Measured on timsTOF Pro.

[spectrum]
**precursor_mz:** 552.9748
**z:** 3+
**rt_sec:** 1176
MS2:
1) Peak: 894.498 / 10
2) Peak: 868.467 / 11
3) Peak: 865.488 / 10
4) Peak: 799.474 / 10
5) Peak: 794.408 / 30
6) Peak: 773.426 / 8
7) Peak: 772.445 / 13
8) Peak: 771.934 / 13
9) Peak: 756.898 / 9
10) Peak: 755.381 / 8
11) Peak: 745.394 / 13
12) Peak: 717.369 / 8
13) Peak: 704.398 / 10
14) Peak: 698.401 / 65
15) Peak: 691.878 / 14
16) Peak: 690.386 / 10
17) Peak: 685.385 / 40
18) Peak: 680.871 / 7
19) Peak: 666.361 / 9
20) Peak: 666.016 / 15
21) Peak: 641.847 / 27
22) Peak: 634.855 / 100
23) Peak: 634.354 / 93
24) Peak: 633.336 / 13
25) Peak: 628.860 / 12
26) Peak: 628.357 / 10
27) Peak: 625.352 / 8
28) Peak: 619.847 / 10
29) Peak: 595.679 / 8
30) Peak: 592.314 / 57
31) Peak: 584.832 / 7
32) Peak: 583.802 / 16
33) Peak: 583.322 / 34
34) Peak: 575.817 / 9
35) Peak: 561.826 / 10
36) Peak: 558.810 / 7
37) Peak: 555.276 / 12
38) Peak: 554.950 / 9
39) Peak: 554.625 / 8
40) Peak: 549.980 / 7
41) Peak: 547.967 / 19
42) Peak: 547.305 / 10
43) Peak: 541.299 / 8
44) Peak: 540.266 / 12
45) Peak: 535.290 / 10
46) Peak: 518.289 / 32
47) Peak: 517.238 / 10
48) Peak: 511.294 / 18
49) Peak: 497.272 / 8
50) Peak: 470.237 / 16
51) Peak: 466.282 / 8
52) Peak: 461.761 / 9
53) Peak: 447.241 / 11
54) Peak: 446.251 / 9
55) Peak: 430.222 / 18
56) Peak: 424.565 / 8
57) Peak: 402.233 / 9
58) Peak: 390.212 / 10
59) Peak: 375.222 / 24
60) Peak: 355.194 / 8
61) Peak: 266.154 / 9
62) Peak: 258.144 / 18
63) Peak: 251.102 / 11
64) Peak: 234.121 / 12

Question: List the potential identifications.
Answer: {"NFKPRTDLPNVVEK": "secure"}

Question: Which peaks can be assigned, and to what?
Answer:
375.222 → y3+
685.385 → y6+
634.354 → y11++
698.401 → y12++
771.934 → y13++
390.212 → b3+
430.222 → b7++
535.290 → b9++
592.314 → b10++
641.847 → b11++
258.144 → y2-H2O+
470.237 → b4-NH3+
625.352 → b5-H2O+
583.802 → b10-NH3++
633.336 → b11-NH3++
234.121 → a2+
583.322 → internal-PRTDL
634.855 → y11++ M+1

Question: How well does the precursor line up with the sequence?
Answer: From the calculated m/z, 552.9738, an error of +1.8 ppm follows.